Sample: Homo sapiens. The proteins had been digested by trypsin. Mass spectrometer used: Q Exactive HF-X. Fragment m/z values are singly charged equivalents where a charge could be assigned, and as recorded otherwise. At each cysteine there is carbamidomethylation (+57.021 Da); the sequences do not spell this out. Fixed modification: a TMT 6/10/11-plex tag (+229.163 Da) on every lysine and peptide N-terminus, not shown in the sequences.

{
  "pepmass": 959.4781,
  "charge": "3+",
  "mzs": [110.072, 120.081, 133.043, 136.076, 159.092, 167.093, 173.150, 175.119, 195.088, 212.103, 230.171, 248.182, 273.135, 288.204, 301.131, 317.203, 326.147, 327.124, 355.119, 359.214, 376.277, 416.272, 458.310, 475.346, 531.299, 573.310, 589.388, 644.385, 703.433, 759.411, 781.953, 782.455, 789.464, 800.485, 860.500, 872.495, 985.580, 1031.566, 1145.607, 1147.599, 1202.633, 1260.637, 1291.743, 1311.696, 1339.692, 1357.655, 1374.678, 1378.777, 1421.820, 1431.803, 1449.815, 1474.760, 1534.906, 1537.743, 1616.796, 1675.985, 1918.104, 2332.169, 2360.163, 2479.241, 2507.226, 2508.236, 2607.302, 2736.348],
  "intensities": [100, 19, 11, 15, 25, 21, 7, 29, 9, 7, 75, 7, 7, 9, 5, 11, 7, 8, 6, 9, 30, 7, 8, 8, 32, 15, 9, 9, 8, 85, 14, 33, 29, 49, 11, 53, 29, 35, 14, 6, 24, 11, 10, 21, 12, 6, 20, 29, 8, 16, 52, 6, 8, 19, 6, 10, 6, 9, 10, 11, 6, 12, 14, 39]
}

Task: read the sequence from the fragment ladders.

At charge 3+, a precursor m/z of 959.4781 gives a neutral mass of 2875.412 Da.

From a start of water plus a proton (19.018), the y ions read from the C-terminal end:
y1 175.119: +156.101 = R
y2 288.204: +113.085 = L/I
y4 458.310: +170.106 = perhaps A + V, or G + L/I (order unknown)
y ion 789.464: +331.154 = a stretch that the mass alone does not identify
y ion 860.500: +71.036 = A
y ion 1031.566: +171.066 = perhaps G + N (order unknown)
y ion 1260.637: +229.071 = perhaps D + N (order unknown)
y ion 1374.678: +114.041 = N
y ion 1537.743: +163.065 = Y
What remains between the final y ion and the whole peptide (MH+)? 1338.68 = a stretch that the mass alone does not identify

The b ladder begins at 1.007 (a proton) and is read from the N-terminus:
b1 317.203: +316.196 = S with the terminal +229.16
b2 416.272: +99.069 = V
b3 531.299: +115.027 = D
b4 644.385: +113.086 = L/I
b5 759.411: +115.026 = D
b6 872.495: +113.084 = L/I
b7 985.580: +113.085 = L/I
b8 1145.607: +160.027 = C(+57.02)
b9 1202.633: +57.026 = G
b10 1339.692: +137.059 = H
b12 1616.796: +277.104 = perhaps N + Y (order unknown)

Putting the steps together: SVDLDLLCGHYN{229.071}{171.066}A{331.154}{170.106}LR. This is not a full sequence. Read L as L or I.

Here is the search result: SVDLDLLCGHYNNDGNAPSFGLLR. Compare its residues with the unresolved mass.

ND weighs 229.070, for the gap of 229.071.
GN weighs 171.064, for the gap of 171.066.
PSF weighs 331.153, for the gap of 331.154.
GL weighs 170.106, for the gap of 170.106.
Peptide mass: 2875.413 Da (calculated).

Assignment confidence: 99%
Fragment assignments: 110.072 imm. H, 759.411 b(5), 230.171 whole tag, 872.495 b(6), 1031.566 y(10), 531.299 b(3), 789.464 y(7), 175.119 y(1), 985.580 b(7), 1202.633 b(9), 1311.696 a(10), 167.093 internal GH-CO, 1374.678 y(13), 1537.743 y(14), 120.081 imm. F, 136.076 imm. Y, 1145.607 b(8), 1339.692 b(10), 860.500 y(8), 1260.637 y(12), 133.043 imm. C(cam), 317.203 b(1), 288.204 y(2), 195.088 internal GH, 644.385 b(4), 458.310 y(4), 273.135 internal HY-CO, 416.272 b(2), 1616.796 b(12), 355.119 internal CGH, 1357.655 y(13)-NH3, 301.131 internal HY